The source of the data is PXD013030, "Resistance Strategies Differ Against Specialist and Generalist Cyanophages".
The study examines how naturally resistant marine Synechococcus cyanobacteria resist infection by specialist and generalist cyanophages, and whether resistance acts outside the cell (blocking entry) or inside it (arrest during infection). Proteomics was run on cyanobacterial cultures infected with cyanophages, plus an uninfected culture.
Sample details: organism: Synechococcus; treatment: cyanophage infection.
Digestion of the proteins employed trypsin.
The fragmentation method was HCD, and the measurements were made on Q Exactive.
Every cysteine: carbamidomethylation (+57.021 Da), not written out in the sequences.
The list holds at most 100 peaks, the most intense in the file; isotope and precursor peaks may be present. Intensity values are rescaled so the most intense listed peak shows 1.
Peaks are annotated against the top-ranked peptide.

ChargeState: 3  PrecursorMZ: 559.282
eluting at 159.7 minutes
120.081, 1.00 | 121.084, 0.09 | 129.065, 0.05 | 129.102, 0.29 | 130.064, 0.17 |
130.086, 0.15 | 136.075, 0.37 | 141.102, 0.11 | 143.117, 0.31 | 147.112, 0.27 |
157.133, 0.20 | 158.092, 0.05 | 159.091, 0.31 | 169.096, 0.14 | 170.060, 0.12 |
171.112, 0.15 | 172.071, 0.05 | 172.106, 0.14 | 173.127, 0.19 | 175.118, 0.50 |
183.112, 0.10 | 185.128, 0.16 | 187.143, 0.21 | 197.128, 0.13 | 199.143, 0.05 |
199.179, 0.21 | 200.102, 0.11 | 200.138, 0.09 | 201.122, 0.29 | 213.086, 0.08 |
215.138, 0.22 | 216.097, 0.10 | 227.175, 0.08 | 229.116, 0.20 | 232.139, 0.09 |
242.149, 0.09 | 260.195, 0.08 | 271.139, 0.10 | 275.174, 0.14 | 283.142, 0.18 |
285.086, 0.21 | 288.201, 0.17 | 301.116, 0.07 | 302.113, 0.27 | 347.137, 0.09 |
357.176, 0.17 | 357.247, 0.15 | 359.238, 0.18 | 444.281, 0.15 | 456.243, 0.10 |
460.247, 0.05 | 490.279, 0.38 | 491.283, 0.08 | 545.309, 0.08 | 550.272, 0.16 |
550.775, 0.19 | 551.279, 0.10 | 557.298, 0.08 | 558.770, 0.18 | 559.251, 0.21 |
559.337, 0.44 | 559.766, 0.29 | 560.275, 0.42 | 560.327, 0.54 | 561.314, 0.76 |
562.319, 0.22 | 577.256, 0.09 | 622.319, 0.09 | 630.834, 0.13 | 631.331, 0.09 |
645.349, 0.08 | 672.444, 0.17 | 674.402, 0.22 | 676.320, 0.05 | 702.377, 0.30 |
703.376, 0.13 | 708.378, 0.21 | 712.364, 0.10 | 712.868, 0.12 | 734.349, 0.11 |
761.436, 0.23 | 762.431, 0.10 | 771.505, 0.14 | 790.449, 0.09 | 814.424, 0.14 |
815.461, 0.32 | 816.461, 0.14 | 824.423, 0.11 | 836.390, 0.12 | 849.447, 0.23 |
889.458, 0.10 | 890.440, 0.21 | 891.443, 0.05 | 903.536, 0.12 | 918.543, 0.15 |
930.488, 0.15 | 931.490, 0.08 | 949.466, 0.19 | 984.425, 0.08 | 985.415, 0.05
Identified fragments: y1-17 at 158.092, y1 at 175.118, a2 at 201.122, b2 at 229.116, y2 at 288.201, b3 at 357.176, y3 at 359.238, b4 at 456.243, y4 at 490.279, y4 iso1 at 491.283, b5 at 557.298, y5 at 561.314, y5 iso1 at 562.319, y6 at 674.402, y7 at 761.436, b9-18 at 984.425, b9-17 at 985.415
Suggested sequence: VEQVTNDESIAMALR
Est. probability: 0.99
Modifications: none | Calculated mass: 1674.8247 Da | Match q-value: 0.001 | Neutral mass: 1674.824 Da | Order not fixed by the main ion series: V1-E2, N6-E8
Probably co-isolated: WDLGGAADAIK (2+, m/z 558.79): y1 at 147.112, y2 at 260.195, b2 at 302.113, y7 at 645.349, y8 at 702.377, y9 at 815.461, y10 at 930.488